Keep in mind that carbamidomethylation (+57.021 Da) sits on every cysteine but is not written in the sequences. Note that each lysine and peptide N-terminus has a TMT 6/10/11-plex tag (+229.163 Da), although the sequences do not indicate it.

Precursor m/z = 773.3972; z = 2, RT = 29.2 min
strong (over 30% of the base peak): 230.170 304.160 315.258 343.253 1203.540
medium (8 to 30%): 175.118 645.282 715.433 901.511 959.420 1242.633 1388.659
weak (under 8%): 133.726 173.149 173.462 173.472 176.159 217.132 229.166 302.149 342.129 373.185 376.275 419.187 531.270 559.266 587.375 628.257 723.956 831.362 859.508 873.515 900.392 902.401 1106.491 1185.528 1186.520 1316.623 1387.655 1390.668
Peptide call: IPFGAWPEDER - firm, 99%
Modifications: only the fixed ones
Formula: C69[13C]4H105N16[15N]O20
Precursor mass error: -1.8 ppm
Bond coverage: 9 of 10
Source protein: Methyltransferase-like protein (CTHT_0029030, G0S816)
Protein positions: 277-287
Measured neutral mass: 1544.780 Da
Ions assigned:
175.118 y1
230.170 intact tag
302.149 PFG internal
304.160 y2
315.258 a1
342.129 PED internal
343.253 b1
373.185 PFGA internal
419.187 y3
559.266 PFGAW internal
587.375 b3
628.257 y5-NH3
645.282 y5
715.433 b5
831.362 y6
873.515 a6
901.511 b6
902.401 y7
959.420 y8
1106.491 y9
1185.528 y10-H2O
1186.520 y10-NH3
1203.540 y10
1242.633 b9

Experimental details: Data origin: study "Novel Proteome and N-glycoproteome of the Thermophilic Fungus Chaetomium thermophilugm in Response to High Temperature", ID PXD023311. organism=Thermochaetoides thermophila. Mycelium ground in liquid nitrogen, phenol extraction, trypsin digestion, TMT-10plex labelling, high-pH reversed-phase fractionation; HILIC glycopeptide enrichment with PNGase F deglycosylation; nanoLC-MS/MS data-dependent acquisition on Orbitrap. Experimental condition: strain: CGMCC 3.17990; material: mycelium; medium: CCM medium; time: 3 days growth; temperature: 30, 50 and 55 °C mixed in one TMT set; fraction: 16. Proteolysis was carried out with trypsin. Instrument: Q Exactive Plus, HCD.